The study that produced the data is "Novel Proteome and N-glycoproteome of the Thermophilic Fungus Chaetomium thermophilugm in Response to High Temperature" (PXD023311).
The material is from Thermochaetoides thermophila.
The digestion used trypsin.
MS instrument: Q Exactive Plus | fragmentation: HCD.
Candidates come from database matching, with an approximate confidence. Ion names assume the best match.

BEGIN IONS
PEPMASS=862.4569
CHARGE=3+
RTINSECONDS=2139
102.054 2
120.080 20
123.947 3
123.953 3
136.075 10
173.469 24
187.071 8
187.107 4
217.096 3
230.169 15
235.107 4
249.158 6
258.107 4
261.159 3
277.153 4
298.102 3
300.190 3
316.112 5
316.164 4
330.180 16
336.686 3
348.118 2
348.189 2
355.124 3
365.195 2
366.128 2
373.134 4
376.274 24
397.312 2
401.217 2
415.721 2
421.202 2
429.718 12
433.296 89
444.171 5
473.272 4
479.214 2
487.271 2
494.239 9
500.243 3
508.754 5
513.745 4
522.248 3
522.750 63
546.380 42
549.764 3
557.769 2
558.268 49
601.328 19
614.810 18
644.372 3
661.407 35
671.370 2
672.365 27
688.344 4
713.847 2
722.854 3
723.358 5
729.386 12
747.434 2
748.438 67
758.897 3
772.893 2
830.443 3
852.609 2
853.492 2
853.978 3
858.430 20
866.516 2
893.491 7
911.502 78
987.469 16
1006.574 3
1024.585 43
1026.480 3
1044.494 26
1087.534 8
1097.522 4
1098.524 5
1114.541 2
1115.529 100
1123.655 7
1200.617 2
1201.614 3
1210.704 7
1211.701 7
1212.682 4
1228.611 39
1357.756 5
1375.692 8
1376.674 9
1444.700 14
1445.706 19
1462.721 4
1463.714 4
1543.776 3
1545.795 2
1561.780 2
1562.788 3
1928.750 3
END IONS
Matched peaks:
mz,ion
102.054,imm. E
120.080,imm. F
136.075,imm. Y
187.071,int(GE)
187.107,int(SV)
217.096,int(FS-18)
230.169,cleaved tag
235.107,int(FS)
249.158,int(LY-28)
258.107,int(AGE)
261.159,int(LF)
277.153,int(LY)
298.102,int(GEE-18)
300.190,int(SVL)
316.112,int(GEE)
330.180,int(LFS-18)
348.118,int(YSD-18)
348.189,int(LFS)
366.128,int(YSD)
373.134,int(GEEG)
376.274,y1
433.296,y2
473.272,b2
479.214,int(LYSD)
546.380,y3
601.328,b3
644.372,a4
661.407,y4
672.365,b4
729.386,b5
748.438,y5
858.430,b6
893.491,y6-18
911.502,y6
987.469,b7
1006.574,y7-18
1024.585,y7
1026.480,b8-18
1044.494,b8
1087.534,a9
1097.522,b9-18
1098.524,b9-18 isotope
1115.529,b9
1123.655,y8
1200.617,a10
1201.614,a10 isotope
1228.611,b10
1357.756,y10
1375.692,b11
1444.700,b12-18
1445.706,b12-18 isotope
1462.721,b12
1463.714,b12 isotope
1543.776,b13-18
1561.780,b13
1562.788,b13 isotope
Best hit: [TMT6plex]-GWQAGEEGALFSVLYSDIGK[TMT6plex]
Reliability: 0.99
PTMs: a TMT 6/10/11-plex tag on the N-terminus and a TMT 6/10/11-plex tag on K20 | Elemental formula: C113[13C]8H183N25[15N]2O35 | Calculated mass: 2584.3579 Da | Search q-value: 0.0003 | Protein match: N-acetyltransferase-like protein (CTHT_0036120, G0S7A1) | Residues: 166-185 | Residues the ladder does not order: G1-W2